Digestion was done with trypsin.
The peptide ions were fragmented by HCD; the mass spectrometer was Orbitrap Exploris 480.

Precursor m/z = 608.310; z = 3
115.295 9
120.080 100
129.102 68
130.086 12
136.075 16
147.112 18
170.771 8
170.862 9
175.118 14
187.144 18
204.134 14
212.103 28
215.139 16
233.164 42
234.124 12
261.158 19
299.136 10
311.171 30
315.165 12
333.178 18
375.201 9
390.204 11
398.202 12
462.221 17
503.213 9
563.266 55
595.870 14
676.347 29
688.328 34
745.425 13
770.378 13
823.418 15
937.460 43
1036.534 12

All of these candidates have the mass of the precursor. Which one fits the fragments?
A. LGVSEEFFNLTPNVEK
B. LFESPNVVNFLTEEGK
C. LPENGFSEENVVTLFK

Choice B, LFESPNVVNFLTEEGK. Compare the matched b and y ions: 1 for A, 12 for B and 2 for C.

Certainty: 0.99
Identified fragments: {"147.112": "y1", "204.134": "y2", "333.178": "y3", "462.221": "y4", "563.266": "y5", "676.347": "y6", "823.418": "y7", "937.460": "y8", "1036.534": "y9", "261.158": "b2", "390.204": "b3", "688.328": "b6", "129.102": "y1-H2O", "130.086": "y1-NH3", "315.165": "y3-H2O", "770.378": "b7-NH3", "233.164": "a2", "187.144": "int(LT-CO)", "212.103": "int(PN)", "215.139": "int(LT)", "299.136": "int(SPN)", "311.171": "int(PNV)", "375.201": "int(NFL)", "398.202": "int(SPNV)", "120.080": "Imm-F"}